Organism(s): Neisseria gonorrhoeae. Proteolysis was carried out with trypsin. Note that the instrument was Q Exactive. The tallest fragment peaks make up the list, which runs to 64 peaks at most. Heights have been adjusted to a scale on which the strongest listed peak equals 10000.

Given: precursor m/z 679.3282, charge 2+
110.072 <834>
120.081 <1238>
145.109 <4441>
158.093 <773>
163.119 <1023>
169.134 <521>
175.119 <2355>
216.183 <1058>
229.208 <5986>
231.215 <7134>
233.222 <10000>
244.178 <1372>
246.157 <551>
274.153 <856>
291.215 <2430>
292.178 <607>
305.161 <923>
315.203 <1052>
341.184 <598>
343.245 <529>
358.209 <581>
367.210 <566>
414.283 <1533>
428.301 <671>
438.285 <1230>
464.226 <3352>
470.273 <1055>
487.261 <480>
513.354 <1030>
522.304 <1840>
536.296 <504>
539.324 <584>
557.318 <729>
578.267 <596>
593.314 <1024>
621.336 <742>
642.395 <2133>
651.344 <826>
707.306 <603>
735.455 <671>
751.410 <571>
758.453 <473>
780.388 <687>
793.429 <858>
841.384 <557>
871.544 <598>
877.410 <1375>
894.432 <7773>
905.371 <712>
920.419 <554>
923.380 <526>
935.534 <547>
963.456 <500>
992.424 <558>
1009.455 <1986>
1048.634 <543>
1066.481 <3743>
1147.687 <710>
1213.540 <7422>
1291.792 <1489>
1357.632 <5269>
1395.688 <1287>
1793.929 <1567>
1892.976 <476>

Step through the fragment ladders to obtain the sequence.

Precursor m/z 679.3282, charge 2+, neutral mass 1356.642 Da.

The y ions, taken from the C-terminus, build up from water plus a proton (19.018):
y1 175.119: +156.101 = R
y 522.304: +347.185 = residues left unassigned
y 651.344: +129.040 = E
y 780.388: +129.044 = E
y 894.432: +114.044 = N
y 1009.455: +115.023 = a mass that would fit D
y 1066.481: +57.026 = G
End of the y ladder to MH+: 291.17 = F with the terminal +144.10

b series, N-terminal residue first, counted from a proton (1.007):
b1 292.178: +291.171 = F with the terminal +144.10
b3 464.226: +172.048 = a gap that fits D + G (order open)
b4 578.267: +114.041 = N
b5 707.306: +129.039 = E
b7 923.380: +216.074 = a gap that fits D + T, or E + S (order open)
Final b -> MH+ less water: 416.26 = residues left unassigned

b 923.380 plus y 522.304 differs from the neutral mass plus two protons by 87.03 = S
b 923.380 plus y 175.119 differs from the neutral mass plus two protons by 260.16 = a gap that fits F + L/I (order open)

Combined: [+144.1021]-FG[115.023]NEES[260.16]R. These steps give only the mass of each gap.

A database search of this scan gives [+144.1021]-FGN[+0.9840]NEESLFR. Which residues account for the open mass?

N[+0.9840] accounts for the 115.023 gap (calc. 115.027).
LF accounts for the 260.16 gap (calc. 260.152).
Total: 1356.643 Da calculated, 1356.642 Da from the precursor.

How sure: high, 99%
Ion assignments: 175.119 = y1 | 522.304 = y4 | 651.344 = y5 | 780.388 = y6 | 894.432 = y7 | 1009.455 = y8 | 1066.481 = y9 | 292.178 = b1 | 464.226 = b3 | 578.267 = b4 | 707.306 = b5 | 923.380 = b7 | 158.093 = y1-NH3 | 305.161 = y2-NH3 | 877.410 = y7-NH3 | 992.424 = y8-NH3 | 905.371 = b7-H2O | 120.081 = Imm-F | 145.109 = tag ion